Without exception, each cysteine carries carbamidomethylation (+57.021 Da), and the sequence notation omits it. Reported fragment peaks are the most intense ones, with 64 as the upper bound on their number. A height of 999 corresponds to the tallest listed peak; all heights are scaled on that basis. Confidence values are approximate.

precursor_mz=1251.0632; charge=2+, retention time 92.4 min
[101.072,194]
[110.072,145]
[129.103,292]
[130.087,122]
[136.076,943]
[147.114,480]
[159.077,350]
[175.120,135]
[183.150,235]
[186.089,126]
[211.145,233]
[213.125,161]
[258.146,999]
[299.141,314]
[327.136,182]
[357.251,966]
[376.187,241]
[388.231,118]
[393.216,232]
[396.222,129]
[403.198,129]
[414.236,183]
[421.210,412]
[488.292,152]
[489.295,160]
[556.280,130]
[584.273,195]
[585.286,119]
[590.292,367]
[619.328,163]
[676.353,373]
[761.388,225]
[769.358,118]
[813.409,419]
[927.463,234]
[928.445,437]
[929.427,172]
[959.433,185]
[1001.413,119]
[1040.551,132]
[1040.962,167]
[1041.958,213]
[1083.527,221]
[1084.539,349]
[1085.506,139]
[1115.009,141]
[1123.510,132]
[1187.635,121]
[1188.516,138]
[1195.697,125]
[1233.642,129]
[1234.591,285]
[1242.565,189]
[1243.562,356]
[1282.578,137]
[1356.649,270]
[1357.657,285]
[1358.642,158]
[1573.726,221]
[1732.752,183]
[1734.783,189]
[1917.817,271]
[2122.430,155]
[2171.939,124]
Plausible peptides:
* TGVYYGQCSELCGVNHGMMPIK - 99%
Formula: C106H165N29O33S4
Monoisotopic mass: 2500.1007 Da
Bond coverage: 15 of 21
Protein match: Cytochrome c oxidase subunit 2 (COX2, Q9B8D8)
Protein positions: 203-224
Fragment matches: Q immonium at 101.07, H immonium at 110.07, y1-H2O+ at 129.10, y1-NH3+ at 130.09, Y immonium at 136.08, y1+ at 147.11, b2+ at 159.08, internal PI-CO at 183.15, internal GQ at 186.09, internal PI at 211.15, b3+ at 258.15, internal YY-CO at 299.14, internal YY at 327.14, y3+ at 357.25, a4+ at 393.22, b4-H2O+ at 403.20, b4+ at 421.21, y4+ at 488.29, a5+ at 556.28, b5+ at 584.27, y5+ at 619.33, y6+ at 676.35, b7+ at 769.36, y7+ at 813.41, y8+ at 927.46, y17++ at 959.43, y18++ at 1040.96, y10+ at 1083.53, precursor-NH3++ at 1242.57, y11+ at 1243.56, y12+ at 1356.65, y12+ 13C at 1357.66, y15+ at 1732.75, y17+ at 1917.82

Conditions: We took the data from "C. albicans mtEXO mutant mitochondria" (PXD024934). This one is from Candida albicans. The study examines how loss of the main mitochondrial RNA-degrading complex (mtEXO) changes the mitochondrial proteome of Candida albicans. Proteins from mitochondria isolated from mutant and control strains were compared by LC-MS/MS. Sample details: material: isolated mitochondria; extract: FASP trypsin digest. The proteins had been digested by trypsin. Measured on LTQ Orbitrap Elite (HCD).